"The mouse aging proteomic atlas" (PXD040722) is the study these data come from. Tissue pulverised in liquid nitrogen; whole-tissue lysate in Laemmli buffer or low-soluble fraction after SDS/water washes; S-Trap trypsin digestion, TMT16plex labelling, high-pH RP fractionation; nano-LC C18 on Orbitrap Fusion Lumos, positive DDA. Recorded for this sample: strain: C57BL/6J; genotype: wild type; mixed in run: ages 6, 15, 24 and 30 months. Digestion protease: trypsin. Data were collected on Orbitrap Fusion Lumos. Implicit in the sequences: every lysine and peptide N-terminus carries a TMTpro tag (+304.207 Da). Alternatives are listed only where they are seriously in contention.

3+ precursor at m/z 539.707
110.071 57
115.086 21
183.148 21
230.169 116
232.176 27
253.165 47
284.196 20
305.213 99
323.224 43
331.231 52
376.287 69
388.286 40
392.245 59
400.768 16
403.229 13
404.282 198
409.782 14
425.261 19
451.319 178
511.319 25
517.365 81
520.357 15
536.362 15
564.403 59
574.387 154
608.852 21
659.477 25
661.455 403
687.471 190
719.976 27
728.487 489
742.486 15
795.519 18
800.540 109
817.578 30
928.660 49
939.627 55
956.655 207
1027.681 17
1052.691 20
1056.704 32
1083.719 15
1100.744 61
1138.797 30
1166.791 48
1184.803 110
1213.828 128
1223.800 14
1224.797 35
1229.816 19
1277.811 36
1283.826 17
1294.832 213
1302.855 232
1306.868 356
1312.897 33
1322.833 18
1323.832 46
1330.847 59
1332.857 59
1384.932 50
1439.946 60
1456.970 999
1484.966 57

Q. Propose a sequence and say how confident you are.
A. VIGLLRPLK
Posterior probability: 99%

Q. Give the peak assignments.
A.
y1 451.319
y2 564.403
y3 661.455
y3 2+ 331.231
y7 1100.744
y8 1213.828
b1 404.282
b2 517.365
b3 574.387
b4 687.471
b6 956.655
b8 1166.791
y4-NH3 2+ 400.768
y7-NH3 1083.719
b6-NH3 939.627
a1 376.287
a4 659.477
a6 928.660
a8 1138.797
int. IGL 284.196
intact tag 305.213

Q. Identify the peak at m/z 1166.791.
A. m/z 1166.791 = b8; the first 8 residues (VIGLLRPL), charge 1+.

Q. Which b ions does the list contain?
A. b1, b2, b3, b4, b6 and b8.

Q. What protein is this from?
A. Titin (Ttn, A2ASS6), residues 13984 to 13992.

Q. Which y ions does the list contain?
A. y1, y2, y3, y7 and y8.